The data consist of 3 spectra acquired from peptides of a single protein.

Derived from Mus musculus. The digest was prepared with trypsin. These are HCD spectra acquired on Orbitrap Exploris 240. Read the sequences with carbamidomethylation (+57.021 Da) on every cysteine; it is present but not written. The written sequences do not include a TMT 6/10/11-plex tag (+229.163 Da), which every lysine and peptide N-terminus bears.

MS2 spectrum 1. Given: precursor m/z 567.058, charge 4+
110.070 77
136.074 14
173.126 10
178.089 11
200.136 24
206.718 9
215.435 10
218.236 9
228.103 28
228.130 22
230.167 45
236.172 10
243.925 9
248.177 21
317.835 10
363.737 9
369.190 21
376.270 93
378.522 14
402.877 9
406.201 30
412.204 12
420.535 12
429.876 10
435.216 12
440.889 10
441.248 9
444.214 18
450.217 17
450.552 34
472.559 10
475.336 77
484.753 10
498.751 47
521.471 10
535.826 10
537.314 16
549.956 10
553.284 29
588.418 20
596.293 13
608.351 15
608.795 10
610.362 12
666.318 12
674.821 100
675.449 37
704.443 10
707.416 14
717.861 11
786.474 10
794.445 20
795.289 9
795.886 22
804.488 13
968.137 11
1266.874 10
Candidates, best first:
* DNYRFAHTNIESLVK | 0.99
Explained peaks: 110.070 is H immonium, 136.074 is Y immonium, 200.136 is int(NI-CO), 228.130 is int(NI), 230.167 is tag ion, 376.270 is y1, 378.522 is b7^3, 412.204 is b8^3, 450.217 is b9^3, 475.336 is y2, 498.751 is b6^2, 588.418 is y3, 608.795 is b8-H2O^2, 674.821 is b9^2, 675.449 is y4, 786.474 is y5-H2O, 795.886 is b11^2, 804.488 is y5

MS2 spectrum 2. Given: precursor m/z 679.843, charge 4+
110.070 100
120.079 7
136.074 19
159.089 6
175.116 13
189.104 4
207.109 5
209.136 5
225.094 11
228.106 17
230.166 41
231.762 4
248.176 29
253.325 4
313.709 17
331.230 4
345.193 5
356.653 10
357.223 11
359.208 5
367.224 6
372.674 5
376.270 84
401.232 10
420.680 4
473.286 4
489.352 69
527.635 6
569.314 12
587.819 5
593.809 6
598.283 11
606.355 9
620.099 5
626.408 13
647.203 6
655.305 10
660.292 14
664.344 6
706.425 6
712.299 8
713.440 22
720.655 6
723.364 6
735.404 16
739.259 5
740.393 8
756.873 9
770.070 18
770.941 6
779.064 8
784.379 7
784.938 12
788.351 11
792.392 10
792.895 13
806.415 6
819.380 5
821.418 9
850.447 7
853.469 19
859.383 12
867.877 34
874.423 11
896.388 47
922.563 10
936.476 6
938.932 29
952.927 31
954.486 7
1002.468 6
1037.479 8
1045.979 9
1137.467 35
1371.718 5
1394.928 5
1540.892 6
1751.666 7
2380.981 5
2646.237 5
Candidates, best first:
* DGEEAGAYDGPRTADGIVSHLK | 0.99
Explained peaks: 110.070 is H immonium, 136.074 is Y immonium, 225.094 is int(SH), 230.166 is tag ion, 313.709 is y3^2, 345.193 is b1, 357.223 is y4^2, 376.270 is y1, 489.352 is y2, 598.283 is int(PRTADG), 626.408 is y3, 660.292 is b4, 713.440 is y4, 788.351 is b6, 859.383 is b7, 867.877 is b15^2, 896.388 is b16^2, 952.927 is b17^2, 1002.468 is b18^2, 1045.979 is b19^2, 1137.467 is b9

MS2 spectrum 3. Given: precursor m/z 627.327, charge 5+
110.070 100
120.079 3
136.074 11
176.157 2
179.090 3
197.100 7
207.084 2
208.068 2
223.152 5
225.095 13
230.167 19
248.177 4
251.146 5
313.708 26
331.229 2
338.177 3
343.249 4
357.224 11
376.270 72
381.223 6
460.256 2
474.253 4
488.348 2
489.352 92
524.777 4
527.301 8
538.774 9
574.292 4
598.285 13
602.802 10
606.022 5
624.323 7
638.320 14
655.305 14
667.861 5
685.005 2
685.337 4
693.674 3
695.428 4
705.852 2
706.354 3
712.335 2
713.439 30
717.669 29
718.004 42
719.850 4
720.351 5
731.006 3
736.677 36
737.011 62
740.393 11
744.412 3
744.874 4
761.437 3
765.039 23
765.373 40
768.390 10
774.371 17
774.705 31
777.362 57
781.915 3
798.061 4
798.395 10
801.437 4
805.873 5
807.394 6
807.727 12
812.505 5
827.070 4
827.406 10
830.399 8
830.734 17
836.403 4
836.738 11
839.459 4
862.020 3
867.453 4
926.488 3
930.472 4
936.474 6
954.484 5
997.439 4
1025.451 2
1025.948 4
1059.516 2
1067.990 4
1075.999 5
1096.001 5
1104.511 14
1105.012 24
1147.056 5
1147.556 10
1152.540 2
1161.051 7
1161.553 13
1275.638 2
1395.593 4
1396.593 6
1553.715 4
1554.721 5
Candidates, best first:
* IFRDGEEAGAYDGPRTADGIVSHLK | 0.99
Explained peaks: 110.070 is H immonium, 120.079 is F immonium, 136.074 is Y immonium, 197.100 is int(SH-CO), 207.084 is int(SH-H2O), 223.152 is int(HL-CO), 225.095 is int(SH), 230.167 is tag ion, 251.146 is int(HL), 313.708 is y3^2, 338.177 is int(SHL), 343.249 is b1, 357.224 is y4^2, 376.270 is y1, 381.223 is b4^2, 474.253 is b6^2, 489.352 is y2, 527.301 is y13^3, 538.774 is b7^2, 574.292 is b8^2, 598.285 is int(PRTADG), 602.802 is b9^2, 638.320 is b10^2, 695.428 is y4-H2O, 713.439 is y4, 717.669 is b18^3, 718.004 is b18^3 isotope, 719.850 is b11^2, 720.351 is b11^2 isotope, 736.677 is b19^3, 737.011 is b19^3 isotope, 744.412 is b4-NH3, 761.437 is b4, 774.371 is b20^3, 774.705 is b20^3 isotope, 777.362 is b12^2, 801.437 is b5-NH3, 805.873 is b13^2, 807.394 is b21^3, 807.727 is b21^3 isotope, 812.505 is y5, 836.403 is b22^3, 836.738 is b22^3 isotope, 930.472 is b6-NH3, 1059.516 is b7-NH3, 1075.999 is b18^2, 1096.001 is b19-NH3^2, 1104.511 is b19^2, 1105.012 is b19^2 isotope, 1152.540 is b20-NH3^2, 1161.051 is b20^2, 1161.553 is b20^2 isotope, 1275.638 is b10, 1553.715 is b12, 1554.721 is b12 isotope

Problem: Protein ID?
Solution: Protein disulfide-isomerase A3 (Pdia3, P27773).

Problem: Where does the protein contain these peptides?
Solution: IFRDGEEAGAYDGPRTADGIVSHLK (105-129), DGEEAGAYDGPRTADGIVSHLK (108-129), DNYRFAHTNIESLVK (180-194).

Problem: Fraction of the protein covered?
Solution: That is 40 of 505 residues, so 8%.